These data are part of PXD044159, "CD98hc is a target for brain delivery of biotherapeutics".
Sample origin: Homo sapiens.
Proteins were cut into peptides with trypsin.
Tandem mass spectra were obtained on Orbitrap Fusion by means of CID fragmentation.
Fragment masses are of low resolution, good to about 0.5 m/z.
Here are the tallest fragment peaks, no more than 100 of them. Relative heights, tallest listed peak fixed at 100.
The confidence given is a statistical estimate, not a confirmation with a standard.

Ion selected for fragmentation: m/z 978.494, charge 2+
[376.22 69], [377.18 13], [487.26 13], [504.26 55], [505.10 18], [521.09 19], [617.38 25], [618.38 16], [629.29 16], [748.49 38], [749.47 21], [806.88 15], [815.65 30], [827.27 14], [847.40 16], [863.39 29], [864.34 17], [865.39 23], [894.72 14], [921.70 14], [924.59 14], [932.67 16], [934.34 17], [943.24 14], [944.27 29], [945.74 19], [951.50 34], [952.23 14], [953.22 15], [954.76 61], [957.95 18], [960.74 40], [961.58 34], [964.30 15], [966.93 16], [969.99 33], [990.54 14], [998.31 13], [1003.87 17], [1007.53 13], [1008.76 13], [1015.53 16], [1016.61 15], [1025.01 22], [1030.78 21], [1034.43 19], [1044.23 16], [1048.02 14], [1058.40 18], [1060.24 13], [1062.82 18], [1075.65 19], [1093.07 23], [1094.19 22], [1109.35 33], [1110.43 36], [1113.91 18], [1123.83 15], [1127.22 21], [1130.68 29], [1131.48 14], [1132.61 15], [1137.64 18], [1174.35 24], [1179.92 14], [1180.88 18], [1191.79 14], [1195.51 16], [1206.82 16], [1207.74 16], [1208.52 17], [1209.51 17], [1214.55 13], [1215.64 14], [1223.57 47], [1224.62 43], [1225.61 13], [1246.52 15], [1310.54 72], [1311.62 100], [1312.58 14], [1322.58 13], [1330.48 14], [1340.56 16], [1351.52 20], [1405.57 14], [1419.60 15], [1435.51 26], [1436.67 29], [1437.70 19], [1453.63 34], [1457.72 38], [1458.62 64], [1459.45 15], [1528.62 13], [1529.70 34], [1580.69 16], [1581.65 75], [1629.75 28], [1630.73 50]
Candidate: NLVTAFSNMDDMLQK(tmt), confident, 99%
Modifications: a TMT 6/10/11-plex tag on K15; Elemental formula: C81[13C]4H139N20[15N]O27S2; Theoretical neutral mass: 1954.9695 Da; Bonds covered: 11 of 14; Protein match: Collagen alpha-1(XV) chain (COL15A1, P39059); Position in protein: 1133-1147; Taxon: Homo sapiens; Precursor neutral mass: 1954.973 Da; Stretches of unproven order: N1-V3, M9-D10
Fragment ions: 376.22: y1+, 504.26: y2+, 617.38: y3+, 748.49: y4+, 863.39: y5+, 1109.35: y7+, 1223.57: y8+, 1310.54: y9+, 1457.72: y10+, 1528.62: y11+, 1629.75: y12+, 815.65: y12++, 847.40: b8+, 1208.52: b11+, 1580.69: b14+, 487.26: y2-NH3+, 629.29: b6-NH3+, 377.18: y1+ isotope, 505.10: y2+ isotope, 749.47: y4+ isotope, 864.34: y5+ isotope, 1224.62: y8+ isotope